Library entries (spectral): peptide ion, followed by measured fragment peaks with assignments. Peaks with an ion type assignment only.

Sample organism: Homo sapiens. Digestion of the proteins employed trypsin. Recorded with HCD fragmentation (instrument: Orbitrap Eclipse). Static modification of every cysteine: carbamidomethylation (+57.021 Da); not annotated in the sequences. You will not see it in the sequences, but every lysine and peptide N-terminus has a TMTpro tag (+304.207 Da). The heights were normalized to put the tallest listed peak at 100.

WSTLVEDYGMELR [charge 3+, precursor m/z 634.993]
136.076 ... 50 "imm. Y";
158.092 ... 18 "y1-NH3+";
175.119 ... 61 "y1+";
201.123 ... 14 "internal VE-CO";
215.139 ... 8 "internal TL";
229.118 ... 18 "internal VE";
245.077 ... 8 "internal ED";
271.176 ... 15 "y2-NH3+";
288.203 ... 51 "y2+";
305.214 ... 23 "cleaved tag";
318.111 ... 9 "internal GME";
336.119 ... 12 "internal DYG";
417.245 ... 13 "y3+";
463.298 ... 12 "a1+";
491.293 ... 41 "b1+";
548.286 ... 13 "y4+";
560.315 ... 17 "b2-H2O+";
578.325 ... 33 "b2+";
605.307 ... 50 "y5+";
651.378 ... 17 "a3+";
661.362 ... 78 "b3-H2O+";
679.372 ... 100 "b3+";
764.461 ... 14 "a4+";
768.369 ... 55 "y6+";
774.446 ... 13 "b4-H2O+";
792.457 ... 65 "b4+";
883.395 ... 28 "y7+";
891.523 ... 11 "b5+";
994.427 ... 8 "y8-H2O+";
1012.438 ... 31 "y8+";
1111.505 ... 10 "y9+"
Assignment confidence: confident, 99%